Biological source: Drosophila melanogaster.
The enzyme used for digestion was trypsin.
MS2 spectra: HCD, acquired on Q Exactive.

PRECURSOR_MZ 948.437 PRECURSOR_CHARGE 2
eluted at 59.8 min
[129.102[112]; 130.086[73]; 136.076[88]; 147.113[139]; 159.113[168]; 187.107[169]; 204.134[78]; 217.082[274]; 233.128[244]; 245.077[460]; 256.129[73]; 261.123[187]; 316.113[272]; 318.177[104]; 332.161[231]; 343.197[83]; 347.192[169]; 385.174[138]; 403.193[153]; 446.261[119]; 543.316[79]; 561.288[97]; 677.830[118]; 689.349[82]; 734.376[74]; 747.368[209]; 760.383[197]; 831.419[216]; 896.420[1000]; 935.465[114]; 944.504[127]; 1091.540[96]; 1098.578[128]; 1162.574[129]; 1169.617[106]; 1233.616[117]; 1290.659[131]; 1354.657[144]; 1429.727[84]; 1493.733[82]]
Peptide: DEASPYAAM(+15.99)LAAQDVAEK
Posterior probability: 0.99
Alternative assignments: none
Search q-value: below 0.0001
Protein match: Small ribosomal subunit protein uS11A (RpS14a, C0HKA0)
Position in protein: 67-84
Neutral mass: 1894.859 Da
Stretches of unproven order: D1-E2, P5-Y6, A16-E17
Ions assigned: 129.10 (y1-H2O) | 130.09 (y1-NH3) | 136.08 (Imm-Y) | 147.11 (y1) | 217.08 (a2) | 233.13 (internal PY-CO) | 245.08 (b2) | 256.13 (internal ASP) | 261.12 (internal PY) | 316.11 (b3) | 332.16 (internal PYA) | 347.19 (y3) | 385.17 (internal EASP) | 446.26 (y4) | 561.29 (y5) | 689.35 (y6) | 747.37 (y14++) | 760.38 (y7) | 831.42 (y8) | 944.50 (y9) | 1091.54 (y10) | 1098.58 (y11-CH4SO) | 1162.57 (y11) | 1169.62 (y12-CH4SO) | 1233.62 (y12) | 1429.73 (y14-CH4SO) | 1493.73 (y14)